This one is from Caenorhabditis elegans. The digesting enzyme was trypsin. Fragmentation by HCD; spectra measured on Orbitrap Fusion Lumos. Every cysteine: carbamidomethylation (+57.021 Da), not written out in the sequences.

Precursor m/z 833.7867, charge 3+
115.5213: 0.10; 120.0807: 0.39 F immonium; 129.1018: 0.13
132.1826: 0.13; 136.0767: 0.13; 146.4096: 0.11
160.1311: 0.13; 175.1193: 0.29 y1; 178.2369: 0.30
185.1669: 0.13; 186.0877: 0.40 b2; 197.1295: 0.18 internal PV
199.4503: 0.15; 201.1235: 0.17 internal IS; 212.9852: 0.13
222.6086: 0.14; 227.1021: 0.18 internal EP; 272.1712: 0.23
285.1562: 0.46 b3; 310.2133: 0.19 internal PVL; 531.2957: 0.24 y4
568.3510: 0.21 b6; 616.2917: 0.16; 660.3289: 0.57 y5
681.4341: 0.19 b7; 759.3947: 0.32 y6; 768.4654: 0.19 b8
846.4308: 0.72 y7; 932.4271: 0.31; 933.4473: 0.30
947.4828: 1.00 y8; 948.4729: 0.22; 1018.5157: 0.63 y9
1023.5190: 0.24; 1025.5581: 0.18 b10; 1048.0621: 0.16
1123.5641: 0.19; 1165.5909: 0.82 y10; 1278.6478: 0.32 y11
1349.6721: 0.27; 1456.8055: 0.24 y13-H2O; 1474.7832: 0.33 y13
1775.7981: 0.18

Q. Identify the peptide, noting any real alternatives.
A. {"GQVIGLISQEPVLFATSVEENIR": "99%"}

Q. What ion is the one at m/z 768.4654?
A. m/z 768.4654 is due to b8, that is, the first 8 residues (GQVIGLIS), charge 1+.

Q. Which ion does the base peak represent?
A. mz=947.4828; ion=y8; description=the last 8 residues (TSVEENIR), charge 1+